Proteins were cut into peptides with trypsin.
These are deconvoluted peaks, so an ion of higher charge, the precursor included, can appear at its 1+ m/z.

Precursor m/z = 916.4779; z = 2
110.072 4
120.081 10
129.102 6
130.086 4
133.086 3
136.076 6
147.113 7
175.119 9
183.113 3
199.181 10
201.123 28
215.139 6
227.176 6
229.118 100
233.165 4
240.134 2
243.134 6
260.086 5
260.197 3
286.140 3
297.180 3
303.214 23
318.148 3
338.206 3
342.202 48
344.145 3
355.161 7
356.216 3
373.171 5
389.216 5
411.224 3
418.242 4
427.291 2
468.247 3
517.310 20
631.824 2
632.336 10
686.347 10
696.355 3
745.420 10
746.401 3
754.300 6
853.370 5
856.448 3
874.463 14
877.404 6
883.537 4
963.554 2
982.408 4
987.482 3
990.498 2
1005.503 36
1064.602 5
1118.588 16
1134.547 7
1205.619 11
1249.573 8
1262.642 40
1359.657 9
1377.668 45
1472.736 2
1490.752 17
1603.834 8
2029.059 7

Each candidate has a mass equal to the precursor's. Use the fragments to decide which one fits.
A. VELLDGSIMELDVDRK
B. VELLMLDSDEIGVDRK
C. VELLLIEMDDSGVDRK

The answer is A. The b and y ions that match come to 17 for A, 9 for B and 9 for C.

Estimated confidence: almost certain
Peak identities:
y1-H2O: 129.102
y1-NH3: 130.086
y1: 147.113
LL-CO internal: 199.181
a2: 201.123
EL-CO internal: 215.139
LL internal: 227.176
b2: 229.118
EL internal: 243.134
DGS internal: 260.086
LDG internal: 286.140
y2: 303.214
ELL-H2O internal: 338.206
b3: 342.202
ELL internal: 356.216
LDGS internal: 373.171
y3: 418.242
y4: 517.310
y11 2+: 631.824
y5: 632.336
b7-H2O: 696.355
y6: 745.420
y7-H2O: 856.448
y7: 874.463
y8: 1005.503
y9: 1118.588
y10: 1205.619
y11: 1262.642
y12-H2O: 1359.657
y12: 1377.668
y13-H2O: 1472.736
y13: 1490.752
y14: 1603.834